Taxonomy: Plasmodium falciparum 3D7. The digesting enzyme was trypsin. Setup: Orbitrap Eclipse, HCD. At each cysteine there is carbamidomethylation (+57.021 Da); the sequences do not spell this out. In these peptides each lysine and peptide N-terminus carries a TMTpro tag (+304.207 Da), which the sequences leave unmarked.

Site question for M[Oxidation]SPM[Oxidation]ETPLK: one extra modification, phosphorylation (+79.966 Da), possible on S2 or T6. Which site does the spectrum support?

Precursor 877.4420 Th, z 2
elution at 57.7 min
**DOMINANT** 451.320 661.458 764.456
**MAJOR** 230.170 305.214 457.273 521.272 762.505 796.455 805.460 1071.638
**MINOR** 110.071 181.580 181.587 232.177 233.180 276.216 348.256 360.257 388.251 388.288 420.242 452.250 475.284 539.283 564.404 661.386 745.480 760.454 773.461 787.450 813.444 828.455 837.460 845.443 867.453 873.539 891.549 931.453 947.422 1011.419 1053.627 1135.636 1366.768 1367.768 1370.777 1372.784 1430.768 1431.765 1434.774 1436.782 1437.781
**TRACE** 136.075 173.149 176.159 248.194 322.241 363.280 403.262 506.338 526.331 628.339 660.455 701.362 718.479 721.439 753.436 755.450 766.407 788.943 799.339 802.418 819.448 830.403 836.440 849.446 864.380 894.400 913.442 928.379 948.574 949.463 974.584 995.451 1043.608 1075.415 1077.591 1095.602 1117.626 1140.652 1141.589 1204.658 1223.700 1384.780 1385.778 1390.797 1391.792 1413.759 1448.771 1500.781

The modification sits at S2, so the peptide is M[Oxidation]S[Phospho]PM[Oxidation]ETPLK. ion(s): y4 at 762.505, y5 at 891.549 and y7 at 1135.636 | fits: S2 | does not fit: T6.

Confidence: 99%
Annotation:
whole tag: 305.21
y1: 451.32
b1: 452.25
b2-H3PO4: 521.27
y2: 564.40
y3: 661.46
y4-NH3: 745.48
y4: 762.51
b4-CH4SO: 799.34
parent-H3PO4++: 828.46
parent-CH4SO++: 845.44
y5-H2O: 873.54
y5: 891.55
b5-H3PO4: 894.40
b5-CH4SO: 928.38
y6-CH4SO: 974.58
b6-H3PO4: 995.45
y7-CH4SO: 1071.64
b6-H2O: 1075.42
y7-H2O: 1117.63
y7: 1135.64
y8-H3PO4: 1204.66